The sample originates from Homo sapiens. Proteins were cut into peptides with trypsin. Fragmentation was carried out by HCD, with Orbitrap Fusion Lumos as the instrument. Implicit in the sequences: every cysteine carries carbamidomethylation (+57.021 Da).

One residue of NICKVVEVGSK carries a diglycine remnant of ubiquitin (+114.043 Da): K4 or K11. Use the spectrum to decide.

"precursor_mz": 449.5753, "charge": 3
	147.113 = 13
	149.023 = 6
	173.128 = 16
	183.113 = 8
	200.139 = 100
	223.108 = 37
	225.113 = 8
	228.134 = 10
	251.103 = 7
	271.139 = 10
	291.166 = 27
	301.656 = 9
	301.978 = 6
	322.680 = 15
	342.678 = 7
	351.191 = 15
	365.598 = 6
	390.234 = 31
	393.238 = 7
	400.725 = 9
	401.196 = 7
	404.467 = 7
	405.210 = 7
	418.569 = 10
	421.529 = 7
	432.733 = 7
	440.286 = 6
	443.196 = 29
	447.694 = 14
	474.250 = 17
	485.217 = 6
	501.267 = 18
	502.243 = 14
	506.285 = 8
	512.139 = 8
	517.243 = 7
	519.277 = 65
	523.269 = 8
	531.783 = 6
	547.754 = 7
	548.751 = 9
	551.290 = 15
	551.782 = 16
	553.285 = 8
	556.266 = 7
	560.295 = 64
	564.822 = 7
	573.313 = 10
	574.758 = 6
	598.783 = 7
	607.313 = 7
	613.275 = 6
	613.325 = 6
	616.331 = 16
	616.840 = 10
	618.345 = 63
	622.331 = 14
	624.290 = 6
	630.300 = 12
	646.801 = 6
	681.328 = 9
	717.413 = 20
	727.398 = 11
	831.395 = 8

On the basis of y4 at 390.234, y5 at 519.277 and y6 at 618.345, the site that fits is K4, not K11. With the modification at K4, the peptide reads NICK[GG]VVEVGSK.

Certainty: very high
Ions assigned: 200.139 = a2, 519.277 = y5, 560.295 = y9 2+, 618.345 = y6, 390.234 = y4, 291.166 = y3, 717.413 = y7, 501.267 = y5-H2O, 551.782 = y9-NH3 2+, 551.290 = y9-H2O 2+, 502.243 = CK[GG]V internal, 147.113 = y1, 630.300 = b4, 228.134 = b2, 616.840 = y10 2+, 613.275 = b4-NH3